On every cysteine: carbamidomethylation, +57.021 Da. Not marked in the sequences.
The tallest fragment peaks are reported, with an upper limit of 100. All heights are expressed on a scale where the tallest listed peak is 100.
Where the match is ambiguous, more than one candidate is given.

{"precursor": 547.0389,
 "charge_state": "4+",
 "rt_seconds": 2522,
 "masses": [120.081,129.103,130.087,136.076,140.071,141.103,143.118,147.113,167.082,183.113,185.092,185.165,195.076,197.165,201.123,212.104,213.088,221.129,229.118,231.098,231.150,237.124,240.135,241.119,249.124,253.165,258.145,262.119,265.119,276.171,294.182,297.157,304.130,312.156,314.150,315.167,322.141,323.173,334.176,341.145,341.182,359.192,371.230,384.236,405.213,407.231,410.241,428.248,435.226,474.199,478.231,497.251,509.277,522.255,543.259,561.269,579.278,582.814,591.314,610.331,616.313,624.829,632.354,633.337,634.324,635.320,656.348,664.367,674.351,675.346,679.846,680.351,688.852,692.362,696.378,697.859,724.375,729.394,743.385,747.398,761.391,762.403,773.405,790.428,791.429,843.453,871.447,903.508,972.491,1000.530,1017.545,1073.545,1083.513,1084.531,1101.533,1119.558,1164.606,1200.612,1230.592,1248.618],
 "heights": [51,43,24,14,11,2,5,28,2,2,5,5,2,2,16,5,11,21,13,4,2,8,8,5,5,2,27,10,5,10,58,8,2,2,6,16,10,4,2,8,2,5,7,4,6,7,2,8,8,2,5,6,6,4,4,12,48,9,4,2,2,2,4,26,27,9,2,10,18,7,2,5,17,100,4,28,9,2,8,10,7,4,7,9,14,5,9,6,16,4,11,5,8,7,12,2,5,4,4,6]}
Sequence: KETYGLVETFNLRPNEFK
Conf.: near certain, 99%
Mods: none
Monoisotopic mass: 2184.1215 Da
Precursor mass error: +2.3 ppm
Intensity explained: 76%
Protein's organism: Homo sapiens
Measured neutral mass: 2184.126 Da
Order not fixed by the main ion series: K1-E2, P14-E16
Marked peaks: {"imm F": 120.081, "y1-H2O": 129.103, "y1-NH3": 130.087, "imm Y": 136.076, "y1": 147.113, "int VE-CO": 201.123, "int PN": 212.104, "int ET-H2O": 213.088, "int TF-CO": 221.129, "int VE": 229.118, "int ET": 231.098, "int TY-CO": 237.124, "b2-H2O": 240.135, "b2-NH3": 241.119, "int TF": 249.124, "b2": 258.145, "int FN": 262.119, "int TY": 265.119, "y2-H2O": 276.171, "y2": 294.182, "int TYG-H2O": 304.130, "int TYG": 322.141, "int YGL": 334.176, "int PNE": 341.145, "b3-H2O": 341.182, "b3": 359.192, "int NLR": 384.236, "y3-H2O": 405.213, "int TYGL": 435.226, "int RPNE": 497.251, "y8++": 509.277, "b4": 522.255, "b5-H2O": 561.269, "b5": 579.278, "y9++": 582.814, "y5-H2O": 616.313, "y10-NH3++": 624.829, "y10++": 633.337, "y5": 634.324, "a6": 664.367, "b6-H2O": 674.351, "b6-NH3": 675.346, "b17+++": 680.351, "y11-H2O++": 688.852, "b6": 692.362, "y11++": 697.859, "y12++": 747.398, "y6": 790.428, "b7": 791.429, "y7": 903.508, "y8-NH3": 1000.530, "y8": 1017.545, "y9": 1164.606}

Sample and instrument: Organism of origin: Homo sapiens. The proteins were cleaved with trypsin. Fragmentation = HCD.